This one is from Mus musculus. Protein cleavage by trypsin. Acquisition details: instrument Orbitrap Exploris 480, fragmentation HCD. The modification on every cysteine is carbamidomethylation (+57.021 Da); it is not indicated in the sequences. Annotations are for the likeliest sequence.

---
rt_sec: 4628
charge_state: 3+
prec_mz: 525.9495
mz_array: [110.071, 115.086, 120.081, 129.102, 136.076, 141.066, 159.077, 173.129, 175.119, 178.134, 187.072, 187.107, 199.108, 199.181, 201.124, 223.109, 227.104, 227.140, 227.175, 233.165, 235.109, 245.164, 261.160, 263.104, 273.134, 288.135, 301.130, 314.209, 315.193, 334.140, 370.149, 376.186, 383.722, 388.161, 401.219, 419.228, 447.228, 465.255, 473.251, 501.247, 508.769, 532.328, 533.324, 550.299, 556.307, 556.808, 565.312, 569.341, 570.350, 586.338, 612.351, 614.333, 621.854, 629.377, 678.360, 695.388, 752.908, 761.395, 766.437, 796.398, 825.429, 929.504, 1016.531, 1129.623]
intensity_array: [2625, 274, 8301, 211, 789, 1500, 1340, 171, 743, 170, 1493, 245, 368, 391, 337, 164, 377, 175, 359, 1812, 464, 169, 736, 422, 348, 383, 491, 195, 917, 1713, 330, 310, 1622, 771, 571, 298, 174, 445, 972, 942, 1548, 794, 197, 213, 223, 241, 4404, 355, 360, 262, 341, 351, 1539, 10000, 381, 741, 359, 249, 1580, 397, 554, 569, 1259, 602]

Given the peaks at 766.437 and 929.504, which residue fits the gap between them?
Spacing 163.067 -> tyrosine (Y), residue mass 163.063.

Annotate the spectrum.
175.119 → y1+
532.328 → y4+
629.377 → y5+
315.193 → y5++
766.437 → y6+
383.722 → y6++
929.504 → y7+
465.255 → y7++
1016.531 → y8+
508.769 → y8++
1129.623 → y9+
565.312 → y9++
621.854 → y10++
695.388 → y11++
752.908 → y12++
187.072 → b2+
334.140 → b3+
447.228 → b4+
612.351 → y5-NH3+
556.307 → y9-H2O++
159.077 → a2+
419.228 → a4+
173.129 → int LS-CO
199.181 → int IL-CO
201.124 → int LS
227.175 → int IL
233.165 → int FI-CO
235.109 → int DF-CO
261.160 → int FI
263.104 → int DF
273.134 → int YH-CO
301.130 → int YH
314.209 → int ILS
370.149 → int SYH-H2O
376.186 → int DFI
388.161 → int SYH
501.247 → int LSYH
110.071 → Imm-H
120.081 → Imm-F
136.076 → Imm-Y
556.808 → y9-H2O++ isotope

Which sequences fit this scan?
ADFILSYHPPIFR, probability 0.99

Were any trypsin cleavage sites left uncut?
No missed sites.